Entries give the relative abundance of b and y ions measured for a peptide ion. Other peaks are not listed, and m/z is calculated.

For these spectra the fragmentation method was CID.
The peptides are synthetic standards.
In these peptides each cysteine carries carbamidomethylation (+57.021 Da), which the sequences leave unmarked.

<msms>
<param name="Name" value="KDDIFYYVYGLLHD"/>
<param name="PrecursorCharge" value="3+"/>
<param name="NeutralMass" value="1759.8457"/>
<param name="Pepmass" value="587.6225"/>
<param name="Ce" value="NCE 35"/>
<mz_values>271.104 359.156 384.188 391.690 408.716 472.240 473.221 490.248 497.272 522.755 554.293 571.779 604.287 619.309 632.798 689.340 701.856 717.357 745.882 759.369 782.372 814.411 816.425 816.883 945.435 979.488 1044.504</mz_values>
<intensity_values>5 22 9 4 6 11 23 7 10 47 58 8 28 9 10 11 1 57 20 3 13 100 9 5 21 2 19</intensity_values>
<assignment>"y2" "b3" "y3" "b6++" "y7++" "b4" "b7++" "y8++" "y4" "b8++" "y5" "y9++" "b9++" "b5" "b10++" "b11++" "y11++" "y6" "b12++" "y12++" "b6" "b13++" "y7" "y13++" "b7" "y8" "b8"</assignment>
</msms>

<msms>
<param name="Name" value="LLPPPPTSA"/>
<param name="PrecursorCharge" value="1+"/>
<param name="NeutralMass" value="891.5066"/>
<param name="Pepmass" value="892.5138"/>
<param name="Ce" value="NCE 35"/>
<mz_values>472.240 569.293 666.346 803.466</mz_values>
<intensity_values>5 2 100 2</intensity_values>
<assignment>"y5" "y6" "y7" "b8"</assignment>
</msms>

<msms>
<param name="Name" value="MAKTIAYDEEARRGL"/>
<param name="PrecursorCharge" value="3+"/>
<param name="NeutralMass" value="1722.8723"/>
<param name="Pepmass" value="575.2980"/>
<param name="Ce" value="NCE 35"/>
<mz_values>286.685 331.180 351.206 415.728 432.228 545.312 554.773 590.291 646.833 697.357 761.405 796.896 830.448 894.439</mz_values>
<intensity_values>4 3 2 17 5 3 6 21 41 100 23 28 1 3</intensity_values>
<assignment>"y5++" "b3" "y6++" "y7++" "b4" "b5" "y9++" "y10++" "y11++" "y12++" "y13++" "b14++" "y7" "b8"</assignment>
</msms>

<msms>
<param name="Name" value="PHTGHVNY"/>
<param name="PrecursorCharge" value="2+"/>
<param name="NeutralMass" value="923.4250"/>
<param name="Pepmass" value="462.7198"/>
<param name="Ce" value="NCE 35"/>
<mz_values>182.081 235.119 265.627 296.124 315.161 336.167 345.664 372.183 395.193 414.193 530.247 532.251 589.273 629.315 690.321 743.358 827.379</mz_values>
<intensity_values>16 41 2 25 8 7 2 100 17 31 19 5 9 41 35 7 3</intensity_values>
<assignment>"y1" "b2" "b5++" "y2" "b6++" "b3" "y6++" "b7++" "y3" "y7++" "b5" "y4" "y5" "b6" "y6" "b7" "y7"</assignment>
</msms>

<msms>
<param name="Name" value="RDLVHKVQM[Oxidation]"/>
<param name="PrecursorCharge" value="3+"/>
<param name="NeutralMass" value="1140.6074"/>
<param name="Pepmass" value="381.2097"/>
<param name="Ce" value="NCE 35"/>
<mz_values>166.053 272.135 294.112 311.177 329.671 375.224 385.219 393.180 424.759 435.747 484.288 488.788 493.260 521.275 621.347 658.334</mz_values>
<intensity_values>35 39 3 58 97 100 29 3 23 26 77 58 6 42 16 23</intensity_values>
<assignment>"y1" "b2" "y2" "b5++" "y5++" "b6++" "b3" "y3" "b7++" "y7++" "b4" "b8++" "y8++" "y4" "b5" "y5"</assignment>
</msms>

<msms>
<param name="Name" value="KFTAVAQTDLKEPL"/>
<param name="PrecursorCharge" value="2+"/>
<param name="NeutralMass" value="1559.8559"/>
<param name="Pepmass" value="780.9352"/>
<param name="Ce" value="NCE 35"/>
<mz_values>229.155 276.171 358.197 377.218 448.255 486.292 547.324 599.376 602.340 618.361 643.354 666.862 714.403 715.388 716.888 746.420 815.451 847.467 943.509 962.494 1014.547 1075.578 1113.615 1184.652 1203.673 1285.700 1332.716 1432.768</mz_values>
<intensity_values>23 3 6 2 3 10 21 23 6 11 1 100 7 35 3 13 9 6 6 44 28 35 7 4 51 8 88 6</intensity_values>
<assignment>"y2" "b2" "y3" "b3" "b4" "y4" "b5" "y5" "b11++" "b6" "y12++" "b12++" "y6" "b13++" "y13++" "b7" "y7" "b8" "y8" "b9" "y9" "b10" "y10" "y11" "b11" "y12" "b12" "y13"</assignment>
</msms>

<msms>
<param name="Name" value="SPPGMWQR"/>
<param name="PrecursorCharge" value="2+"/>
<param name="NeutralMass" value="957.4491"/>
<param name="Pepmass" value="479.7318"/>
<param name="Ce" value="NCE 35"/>
<mz_values>175.119 185.092 282.145 303.178 310.652 339.166 387.689 436.216 470.207 489.257 620.297 656.286 677.319 774.372 784.345</mz_values>
<intensity_values>5 17 4 2 2 3 73 22 86 7 3 2 11 100 4</intensity_values>
<assignment>"y1" "b2" "b3" "y2" "y4++" "b4" "y6++" "y7++" "b5" "y3" "y4" "b6" "y5" "y6" "b7"</assignment>
</msms>

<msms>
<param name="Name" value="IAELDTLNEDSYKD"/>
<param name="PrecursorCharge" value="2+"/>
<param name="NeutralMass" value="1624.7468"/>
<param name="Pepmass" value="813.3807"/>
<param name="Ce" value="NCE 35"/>
<mz_values>262.140 314.171 425.203 427.255 512.235 542.282 600.257 627.262 643.330 656.799 721.320 746.862 756.305 870.348 983.432 999.499 1084.479 1114.526 1199.506 1201.558 1312.590 1364.622 1441.633 1512.670</mz_values>
<intensity_values>11 25 12 16 27 23 4 35 19 6 33 4 64 97 36 17 67 25 100 14 46 29 28 5</intensity_values>
<assignment>"y2" "b3" "y3" "b4" "y4" "b5" "y10++" "y5" "b6" "y11++" "y12++" "b13++" "y6" "y7" "y8" "b9" "y9" "b10" "y10" "b11" "y11" "b12" "y12" "y13"</assignment>
</msms>

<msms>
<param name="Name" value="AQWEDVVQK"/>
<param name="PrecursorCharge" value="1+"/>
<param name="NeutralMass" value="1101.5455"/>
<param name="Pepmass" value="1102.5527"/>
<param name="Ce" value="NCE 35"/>
<mz_values>374.240 386.182 473.308 515.225 588.335 630.252 717.378 729.320 828.389 903.457 956.447 1031.516</mz_values>
<intensity_values>30 8 42 13 43 30 27 100 87 66 28 2</intensity_values>
<assignment>"y3" "b3" "y4" "b4" "y5" "b5" "y6" "b6" "b7" "y7" "b8" "y8"</assignment>
</msms>

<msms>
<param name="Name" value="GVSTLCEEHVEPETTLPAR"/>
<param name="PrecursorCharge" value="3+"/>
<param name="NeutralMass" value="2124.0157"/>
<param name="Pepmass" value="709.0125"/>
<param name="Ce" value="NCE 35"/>
<mz_values>228.650 244.129 246.156 329.698 343.209 345.177 394.219 442.745 456.293 458.261 507.267 556.801 557.341 618.292 621.277 625.330 658.388 669.803 689.852 734.325 747.334 754.373 784.849 787.431 834.388 835.372 876.377 884.484 890.930 891.914 940.441 941.454 975.959 984.970 1013.436 1034.504 1112.504 1241.547 1467.642</mz_values>
<intensity_values>2 3 1 3 19 2 3 86 15 11 4 6 26 8 72 9 33 10 6 12 2 14 12 11 100 27 8 67 34 30 3 39 8 75 8 4 7 52 1</intensity_values>
<assignment>"y4++" "b3" "y2" "y6++" "y3" "b4" "y7++" "y8++" "y4" "b5" "y9++" "y10++" "y5" "b6" "b11++" "y11++" "y6" "b12++" "y12++" "b13++" "b7" "y13++" "b14++" "y7" "y14++" "b15++" "b8" "y8" "y15++" "b16++" "b17++" "y16++" "b18++" "y17++" "b9" "y18++" "b10" "b11" "b13"</assignment>
</msms>

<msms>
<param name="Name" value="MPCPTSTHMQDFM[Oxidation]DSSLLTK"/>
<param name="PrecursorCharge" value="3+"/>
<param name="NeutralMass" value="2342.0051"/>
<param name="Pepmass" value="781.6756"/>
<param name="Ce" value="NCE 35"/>
<mz_values>248.160 281.184 361.245 389.131 455.731 456.689 474.329 486.184 522.209 529.265 561.361 586.238 587.232 643.752 648.393 650.808 674.264 716.328 717.286 763.420 790.804 835.382 848.317 878.898 891.833 910.455 912.370 929.422 935.349 977.948 991.891 1043.411 1048.433 1057.523 1106.490 1171.469 1172.550 1286.496 1300.609 1431.649 1433.565</mz_values>
<intensity_values>2 1 2 15 1 5 2 2 3 5 3 8 2 11 14 5 5 9 15 34 2 2 10 4 1 9 9 7 2 100 3 4 6 27 30 1 9 3 4 2 1</intensity_values>
<assignment>"y2" "y5++" "y3" "b3" "y8++" "b8++" "y4" "b4" "b9++" "y9++" "y5" "b10++" "b5" "b11++" "y6" "y11++" "b6" "y12++" "b12++" "y7" "b13++" "y14++" "b14++" "y15++" "b15++" "y8" "b8" "y16++" "b16++" "y17++" "b17++" "b9" "b18++" "y9" "y19++" "b10" "y10" "b11" "y11" "y12" "b12"</assignment>
</msms>

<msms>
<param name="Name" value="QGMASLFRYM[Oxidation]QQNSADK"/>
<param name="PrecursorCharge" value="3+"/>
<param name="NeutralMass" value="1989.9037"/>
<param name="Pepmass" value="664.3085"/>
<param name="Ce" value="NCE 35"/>
<mz_values>262.140 317.128 333.177 388.165 395.688 420.209 469.206 534.252 550.737 588.281 601.278 628.788 702.322 729.337 758.864 786.358 790.369 802.380 829.874 837.899 865.393 903.419 922.906 931.930 937.404 1100.468</mz_values>
<intensity_values>7 5 2 5 2 7 2 9 7 2 5 33 100 2 74 2 9 91 7 58 7 51 9 16 5 5</intensity_values>
<assignment>"y2" "b3" "y3" "b4" "y7++" "y4" "y8++" "y5" "y9++" "b6" "b10++" "y10++" "y11++" "b12++" "y12++" "b13++" "y7" "y13++" "b14++" "y14++" "b15++" "y15++" "b16++" "y16++" "y8" "y9"</assignment>
</msms>

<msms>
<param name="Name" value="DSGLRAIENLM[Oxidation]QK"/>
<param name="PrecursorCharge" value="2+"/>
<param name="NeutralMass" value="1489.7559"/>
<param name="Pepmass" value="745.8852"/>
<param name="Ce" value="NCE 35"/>
<mz_values>422.207 529.273 535.291 649.334 688.372 778.376 842.437 956.480 962.498 1069.564 1216.599 1344.658</mz_values>
<intensity_values>4 4 4 17 100 4 25 12 4 17 17 8</intensity_values>
<assignment>"y3" "b5" "y4" "y5" "y12++" "y6" "b8" "b9" "y8" "b10" "b11" "b12"</assignment>
</msms>

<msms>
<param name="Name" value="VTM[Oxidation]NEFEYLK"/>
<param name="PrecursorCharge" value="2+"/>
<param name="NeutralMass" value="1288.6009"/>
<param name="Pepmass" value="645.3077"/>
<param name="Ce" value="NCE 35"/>
<mz_values>201.123 260.197 348.159 423.260 462.202 545.250 552.303 591.244 595.774 699.371 738.313 828.414 867.355 942.457 1030.419 1089.492 1143.503 1190.540</mz_values>
<intensity_values>6 10 3 30 6 80 23 17 100 46 7 14 9 51 9 41 16 3</intensity_values>
<assignment>"b2" "y2" "b3" "y3" "b4" "y8++" "y4" "b5" "y9++" "y5" "b6" "y6" "b7" "y7" "b8" "y8" "b9" "y9"</assignment>
</msms>